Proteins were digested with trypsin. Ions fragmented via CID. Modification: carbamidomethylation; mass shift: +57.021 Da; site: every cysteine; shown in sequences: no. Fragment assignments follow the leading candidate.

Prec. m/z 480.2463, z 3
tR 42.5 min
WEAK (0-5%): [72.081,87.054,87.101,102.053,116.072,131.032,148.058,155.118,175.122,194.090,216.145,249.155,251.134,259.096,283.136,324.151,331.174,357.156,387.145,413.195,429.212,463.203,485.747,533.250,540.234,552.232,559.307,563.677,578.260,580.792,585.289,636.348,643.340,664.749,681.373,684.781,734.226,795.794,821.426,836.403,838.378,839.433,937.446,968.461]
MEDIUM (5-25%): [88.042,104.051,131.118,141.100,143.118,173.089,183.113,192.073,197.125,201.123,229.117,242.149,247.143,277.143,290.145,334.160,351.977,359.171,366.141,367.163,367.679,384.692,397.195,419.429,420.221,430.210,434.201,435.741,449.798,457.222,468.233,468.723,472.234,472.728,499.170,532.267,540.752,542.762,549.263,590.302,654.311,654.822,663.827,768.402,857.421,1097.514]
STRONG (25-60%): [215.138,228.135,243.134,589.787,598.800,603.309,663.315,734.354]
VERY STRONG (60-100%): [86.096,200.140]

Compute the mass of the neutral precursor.
The neutral mass is 1437.717 Da, from (m/z − 1.00728) × 3.

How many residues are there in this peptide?
Length: 12 residues.

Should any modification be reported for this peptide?
No modifications to list.

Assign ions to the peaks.
86.096 immonium L/I | 243.134 b2 | 663.315 y11(2+) | 598.800 y10(2+) | 215.138 a2 | 589.787 b10(2+) | 549.263 y9(2+) | 420.221 y7(2+) | 654.311 y11-H2O(2+) | 540.752 y9-NH3(2+) | 1097.514 y9 | 768.402 y6 | 457.222 y4-H2O | 839.433 y7 | 72.081 immonium V | 968.461 y8 | 148.058 y1 | 580.792 b10-H2O(2+) | 821.426 y7-H2O

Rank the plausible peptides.
#1 LEVEEAHRVDIE (99%)

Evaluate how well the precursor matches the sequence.
The m/z calculates to 480.2439, so the error is +4.9 ppm.

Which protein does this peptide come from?
Heat-shock protein Hsp20 (hsp20, I3R9S2), residues 136 to 147.